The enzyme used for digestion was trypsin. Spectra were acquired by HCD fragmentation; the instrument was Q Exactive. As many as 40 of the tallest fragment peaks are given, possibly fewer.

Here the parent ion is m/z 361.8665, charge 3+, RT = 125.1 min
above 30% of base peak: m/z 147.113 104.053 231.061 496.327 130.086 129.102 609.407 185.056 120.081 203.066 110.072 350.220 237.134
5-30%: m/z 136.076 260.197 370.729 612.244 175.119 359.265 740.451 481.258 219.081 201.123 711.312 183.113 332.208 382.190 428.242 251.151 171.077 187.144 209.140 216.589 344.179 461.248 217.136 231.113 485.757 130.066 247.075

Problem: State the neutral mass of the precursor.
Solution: (m/z − 1.00728) × 3 = 1082.578 Da.

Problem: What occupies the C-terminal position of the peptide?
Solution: Lysine (K).

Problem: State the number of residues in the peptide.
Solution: The peptide is 9 residues long.

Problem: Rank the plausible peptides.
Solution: LDDMIHVLK
Probability: 0.99

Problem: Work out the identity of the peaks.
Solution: 104.053: immonium M | 110.072: immonium H | 129.102: y1-H2O | 130.086: y1-NH3 | 147.113: y1 | 201.123: a2 | 203.066: internal DD-CO | 209.140: internal HV-CO | 219.081: internal DM-CO | 231.061: internal DD | 237.134: internal HV | 247.075: internal DM | 251.151: internal IH | 260.197: y2 | 350.220: internal IHV | 359.265: y3 | 370.729: y6^2 | 382.190: internal MIH | 428.242: y7^2 | 481.258: internal MIHV | 485.757: y8^2 | 496.327: y4 | 609.407: y5 | 740.451: y6

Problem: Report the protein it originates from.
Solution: T-complex protein 1 subunit gamma (CCT3, A0A8V1ACX6, Gallus gallus), residues 130 to 138.